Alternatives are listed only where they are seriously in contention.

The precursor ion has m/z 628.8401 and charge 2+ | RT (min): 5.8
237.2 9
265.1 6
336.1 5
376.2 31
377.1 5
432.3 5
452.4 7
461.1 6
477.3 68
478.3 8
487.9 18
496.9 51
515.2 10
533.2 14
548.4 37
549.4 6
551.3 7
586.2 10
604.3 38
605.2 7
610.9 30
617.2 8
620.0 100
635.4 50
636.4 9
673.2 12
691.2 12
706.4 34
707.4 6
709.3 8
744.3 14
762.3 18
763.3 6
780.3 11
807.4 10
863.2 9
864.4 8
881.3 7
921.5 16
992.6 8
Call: TYAGGTASATK[TMT6plex]
Match confidence: secure, 99%
Modified residues: a TMT 6/10/11-plex tag on K11 | Chemical formula: C51[13C]4H90N13[15N]O19 | Intensity explained: 84% | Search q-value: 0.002 | Species: Homo sapiens | Observed mass: 1255.666 Da | Residues the ladder does not order: T1-Y2
Ions assigned:
y1+ +K[TMT6plex]: 376.2
y2+ +T: 477.3
y3+ +A: 548.4
y4+ +S: 635.4
y5+ +A: 706.4
y6+ +T: 807.4
y8+ +GG: 921.5
y8++: 461.1
y9+ +A: 992.6
y9++: 496.9
b2+ +TY: 265.1
b3+ +A: 336.1
b6+ +GGT: 551.3
b8+ +AS: 709.3
b9+ +A: 780.3
b10+ +T: 881.3
y8-H2O++: 452.4
y9-H2O++: 487.9
b5-H2O+: 432.3
b6-H2O+: 533.2
b7-H2O+: 604.3
b8-H2O+: 691.2
b9-H2O+: 762.3
a2+: 237.2
precursor-H2O++: 620.0
y1+ 13C: 377.1
y2+ 13C: 478.3
y3+ 13C: 549.4
y4+ 13C: 636.4
y5+ 13C: 707.4

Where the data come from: Source organism: Homo sapiens. Sample conditions: material: cells (streptavidin-enriched proximity-labeled proteins); genotype: doxycycline-inducible AT1R-APEX overexpression; extract: biotin-streptavidin enrichment; method: TMT multiplexed labeling, Orbitrap. For digestion, trypsin was used. Fragmentation method: CID. Fragment tolerance: 0.5 m/z.